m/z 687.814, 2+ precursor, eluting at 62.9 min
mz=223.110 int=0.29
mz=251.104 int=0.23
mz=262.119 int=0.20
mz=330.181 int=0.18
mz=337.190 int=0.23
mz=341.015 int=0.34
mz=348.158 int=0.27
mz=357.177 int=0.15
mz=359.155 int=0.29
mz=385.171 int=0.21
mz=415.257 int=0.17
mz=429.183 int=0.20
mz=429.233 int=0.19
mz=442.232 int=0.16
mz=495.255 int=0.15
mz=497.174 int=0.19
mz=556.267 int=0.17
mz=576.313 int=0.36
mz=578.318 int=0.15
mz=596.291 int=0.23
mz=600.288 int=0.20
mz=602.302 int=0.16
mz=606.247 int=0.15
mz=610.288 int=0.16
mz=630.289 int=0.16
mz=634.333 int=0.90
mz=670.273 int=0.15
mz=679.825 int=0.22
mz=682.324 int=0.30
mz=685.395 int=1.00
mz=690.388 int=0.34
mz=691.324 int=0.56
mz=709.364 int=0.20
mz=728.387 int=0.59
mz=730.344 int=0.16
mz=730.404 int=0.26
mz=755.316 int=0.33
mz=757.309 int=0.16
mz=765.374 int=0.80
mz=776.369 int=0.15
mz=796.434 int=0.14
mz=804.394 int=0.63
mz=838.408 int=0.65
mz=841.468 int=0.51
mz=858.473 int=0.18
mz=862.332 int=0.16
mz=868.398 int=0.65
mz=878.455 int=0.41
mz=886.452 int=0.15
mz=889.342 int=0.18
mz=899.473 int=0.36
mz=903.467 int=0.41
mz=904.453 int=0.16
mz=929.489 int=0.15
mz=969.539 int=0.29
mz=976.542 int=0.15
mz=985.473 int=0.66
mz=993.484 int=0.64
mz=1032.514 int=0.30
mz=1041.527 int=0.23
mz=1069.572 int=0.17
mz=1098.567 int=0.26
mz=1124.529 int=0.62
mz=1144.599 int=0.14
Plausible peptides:
1) SYMDIMSMIQR - 99%
Mods: none
Theoretical neutral mass: 1373.6142 Da
Backbone bonds with an ion: 5 of 10
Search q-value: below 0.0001
Observed mass: 1373.613 Da
Fragment assignments:
mz=223.110 int=0.29 = a2
mz=251.104 int=0.23 = b2
mz=262.119 int=0.20 = none
mz=330.181 int=0.18 = none
mz=337.190 int=0.23 = none
mz=341.015 int=0.34 = none
mz=348.158 int=0.27 = none
mz=357.177 int=0.15 = none
mz=359.155 int=0.29 = none
mz=385.171 int=0.21 = none
mz=415.257 int=0.17 = none
mz=429.183 int=0.20 = none
mz=429.233 int=0.19 = none
mz=442.232 int=0.16 = none
mz=495.255 int=0.15 = none
mz=497.174 int=0.19 = b4
mz=556.267 int=0.17 = none
mz=576.313 int=0.36 = none
mz=578.318 int=0.15 = none
mz=596.291 int=0.23 = none
mz=600.288 int=0.20 = none
mz=602.302 int=0.16 = none
mz=606.247 int=0.15 = none
mz=610.288 int=0.16 = none
mz=630.289 int=0.16 = none
mz=634.333 int=0.90 = y5
mz=670.273 int=0.15 = none
mz=679.825 int=0.22 = none
mz=682.324 int=0.30 = none
mz=685.395 int=1.00 = none
mz=690.388 int=0.34 = none
mz=691.324 int=0.56 = none
mz=709.364 int=0.20 = none
mz=728.387 int=0.59 = none
mz=730.344 int=0.16 = none
mz=730.404 int=0.26 = none
mz=755.316 int=0.33 = none
mz=757.309 int=0.16 = none
mz=765.374 int=0.80 = y6
mz=776.369 int=0.15 = none
mz=796.434 int=0.14 = none
mz=804.394 int=0.63 = none
mz=838.408 int=0.65 = none
mz=841.468 int=0.51 = none
mz=858.473 int=0.18 = none
mz=862.332 int=0.16 = none
mz=868.398 int=0.65 = none
mz=878.455 int=0.41 = y7
mz=886.452 int=0.15 = none
mz=889.342 int=0.18 = none
mz=899.473 int=0.36 = none
mz=903.467 int=0.41 = none
mz=904.453 int=0.16 = none
mz=929.489 int=0.15 = none
mz=969.539 int=0.29 = none
mz=976.542 int=0.15 = none
mz=985.473 int=0.66 = none
mz=993.484 int=0.64 = y8
mz=1032.514 int=0.30 = none
mz=1041.527 int=0.23 = none
mz=1069.572 int=0.17 = none
mz=1098.567 int=0.26 = none
mz=1124.529 int=0.62 = y9
mz=1144.599 int=0.14 = none

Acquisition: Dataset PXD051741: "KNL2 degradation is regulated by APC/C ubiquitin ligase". The sample comes from Arabidopsis thaliana. Experimental condition: extract: IgG bead affinity purification, in-gel tryptic digest. Protein digestion was performed with trypsin. The peptides were measured on maXis.